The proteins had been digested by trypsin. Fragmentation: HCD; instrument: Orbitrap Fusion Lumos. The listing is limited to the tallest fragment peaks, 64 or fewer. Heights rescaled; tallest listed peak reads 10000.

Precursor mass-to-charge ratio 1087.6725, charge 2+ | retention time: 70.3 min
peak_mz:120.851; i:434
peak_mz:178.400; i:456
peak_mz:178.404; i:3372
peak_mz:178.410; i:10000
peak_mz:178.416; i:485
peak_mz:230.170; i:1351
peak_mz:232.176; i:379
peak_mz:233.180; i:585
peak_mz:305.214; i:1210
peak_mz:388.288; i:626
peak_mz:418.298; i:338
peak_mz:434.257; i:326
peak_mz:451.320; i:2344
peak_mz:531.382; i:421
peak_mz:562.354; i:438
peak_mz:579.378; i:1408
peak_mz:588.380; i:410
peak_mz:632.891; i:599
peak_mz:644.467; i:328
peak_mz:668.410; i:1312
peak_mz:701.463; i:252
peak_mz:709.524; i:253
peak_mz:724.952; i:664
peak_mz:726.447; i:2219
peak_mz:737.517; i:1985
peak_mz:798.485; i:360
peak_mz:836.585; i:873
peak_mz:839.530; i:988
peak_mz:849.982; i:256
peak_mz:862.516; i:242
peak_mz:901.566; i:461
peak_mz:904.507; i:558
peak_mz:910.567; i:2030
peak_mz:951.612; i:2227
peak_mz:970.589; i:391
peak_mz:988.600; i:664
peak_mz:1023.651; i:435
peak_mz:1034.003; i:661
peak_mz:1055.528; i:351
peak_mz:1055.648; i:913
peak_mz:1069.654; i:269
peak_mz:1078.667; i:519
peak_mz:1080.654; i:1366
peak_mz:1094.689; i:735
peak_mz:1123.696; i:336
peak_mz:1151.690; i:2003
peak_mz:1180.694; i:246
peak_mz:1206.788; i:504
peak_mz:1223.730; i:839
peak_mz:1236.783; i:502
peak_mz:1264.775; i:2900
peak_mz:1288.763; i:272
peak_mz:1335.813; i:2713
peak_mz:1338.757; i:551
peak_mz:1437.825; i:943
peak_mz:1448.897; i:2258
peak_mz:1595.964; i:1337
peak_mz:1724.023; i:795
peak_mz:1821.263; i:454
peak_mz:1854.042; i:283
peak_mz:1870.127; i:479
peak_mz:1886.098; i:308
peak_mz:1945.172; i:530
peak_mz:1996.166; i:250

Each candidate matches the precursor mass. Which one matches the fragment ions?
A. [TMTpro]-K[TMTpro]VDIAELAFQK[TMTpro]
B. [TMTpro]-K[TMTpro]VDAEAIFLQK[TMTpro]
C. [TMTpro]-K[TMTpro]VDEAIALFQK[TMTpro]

Best fit: C

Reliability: firm, 99%
Peak assignments: y1 451.320 | y2 579.378 | y3 726.447 | y4 839.530 | y5 910.567 | y6 1023.651 | y7 1094.689 | y8 1223.730 | y9 1338.757 | y10 1437.825 | b1 737.517 | b2 836.585 | b3 951.612 | b4 1080.654 | b5 1151.690 | b6 1264.775 | b6++ 632.891 | b7 1335.813 | b7++ 668.410 | b8 1448.897 | b8++ 724.952 | b9 1595.964 | b9++ 798.485 | b10 1724.023 | b10++ 862.516 | y2-NH3 562.354 | a1 709.524 | a5 1123.696 | a6 1236.783 | precursor-H2O++ 1078.667 | whole tag 305.214